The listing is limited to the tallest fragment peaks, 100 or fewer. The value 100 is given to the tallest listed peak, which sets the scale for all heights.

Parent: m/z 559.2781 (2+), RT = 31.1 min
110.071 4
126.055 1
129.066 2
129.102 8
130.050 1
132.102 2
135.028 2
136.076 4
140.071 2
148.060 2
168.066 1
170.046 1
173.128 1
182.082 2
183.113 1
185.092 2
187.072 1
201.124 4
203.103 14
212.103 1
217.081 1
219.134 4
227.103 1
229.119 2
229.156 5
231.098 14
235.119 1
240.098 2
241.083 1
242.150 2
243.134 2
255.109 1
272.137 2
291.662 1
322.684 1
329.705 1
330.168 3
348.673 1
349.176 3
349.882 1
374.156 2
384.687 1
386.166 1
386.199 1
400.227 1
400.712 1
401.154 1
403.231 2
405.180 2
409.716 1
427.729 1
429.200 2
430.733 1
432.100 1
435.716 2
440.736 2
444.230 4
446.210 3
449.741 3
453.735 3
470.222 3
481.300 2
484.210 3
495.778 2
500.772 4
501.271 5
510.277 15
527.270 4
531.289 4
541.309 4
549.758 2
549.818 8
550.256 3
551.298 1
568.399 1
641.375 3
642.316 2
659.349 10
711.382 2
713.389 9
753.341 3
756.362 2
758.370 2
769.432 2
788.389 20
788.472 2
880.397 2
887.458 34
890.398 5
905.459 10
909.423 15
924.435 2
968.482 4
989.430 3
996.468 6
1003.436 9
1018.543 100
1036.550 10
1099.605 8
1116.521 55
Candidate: TEVEQQRDL
Certainty: 0.99
Could also be: n/a
PTMs: none | Precursor error: +0.5 ppm | Backbone bonds with an ion: 6 of 8 | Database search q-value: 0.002 | Taxon: Homo sapiens | Neutral mass: 1116.542 Da
Peaks accounted for: 887.458 is y7, 788.389 is y6, 203.103 is a2, 231.098 is b2, 659.349 is y5, 531.289 is y4, 444.230 is y7++, 330.168 is b3, 229.119 is y2-H2O, 403.231 is y3, 132.102 is y1, 435.716 is y7-NH3++, 642.316 is y5-NH3, 386.199 is y3-NH3, 386.166 is int(EQQ)

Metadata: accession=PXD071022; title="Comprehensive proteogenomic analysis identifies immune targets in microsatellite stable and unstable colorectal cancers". The sample analysed here came from Homo sapiens. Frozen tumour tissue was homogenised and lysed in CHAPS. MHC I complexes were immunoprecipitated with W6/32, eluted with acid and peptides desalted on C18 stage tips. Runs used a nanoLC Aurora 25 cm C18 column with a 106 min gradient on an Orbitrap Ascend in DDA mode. Sample conditions: material: primary tumor tissue (large intestine); clinical group: colorectal adenocarcinoma; extract: HLA class I peptides (W6/32 immunoprecipitation). No protease digestion was performed before the peptides were measured. Acquisition instrument: Orbitrap Ascend.